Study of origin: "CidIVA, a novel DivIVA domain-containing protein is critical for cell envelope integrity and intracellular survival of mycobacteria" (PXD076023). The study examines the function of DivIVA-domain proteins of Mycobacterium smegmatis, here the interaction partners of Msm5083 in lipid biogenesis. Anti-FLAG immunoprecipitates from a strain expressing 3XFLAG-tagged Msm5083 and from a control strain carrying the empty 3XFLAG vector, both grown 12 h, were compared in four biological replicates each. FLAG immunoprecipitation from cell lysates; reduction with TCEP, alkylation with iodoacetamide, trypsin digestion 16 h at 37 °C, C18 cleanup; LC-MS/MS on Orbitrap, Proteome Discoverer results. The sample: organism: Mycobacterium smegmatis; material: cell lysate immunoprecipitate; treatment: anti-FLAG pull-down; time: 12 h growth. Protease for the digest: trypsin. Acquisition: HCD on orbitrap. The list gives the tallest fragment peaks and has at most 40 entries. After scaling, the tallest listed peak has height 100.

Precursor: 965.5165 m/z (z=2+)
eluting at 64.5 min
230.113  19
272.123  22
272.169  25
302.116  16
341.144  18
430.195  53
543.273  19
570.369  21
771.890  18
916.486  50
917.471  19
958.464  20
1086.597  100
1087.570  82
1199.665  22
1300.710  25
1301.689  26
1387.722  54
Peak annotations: 230.113 (b(3)); 272.123 (internal AAE); 272.169 (y(2)); 341.144 (b(4)-H2O); 430.195 (b(5)); 543.273 (b(6)); 570.369 (y(5)); 916.486 (y(9)); 1086.597 (y(11)); 1199.665 (y(12)); 1300.710 (y(13))
Proposed peptide: SAAEALSTIGLGSSDVAKPR, 0.90
Modifications: none; Molecular formula: C81H140N24O30; Calculated mass: 1929.0167 Da; Matched intensity: 61%; Precursor neutral mass: 1929.018 Da; Stretches of unproven order: S1-A3, E4-A5, G10-L11, G12-D15, V16-K18, P19-R20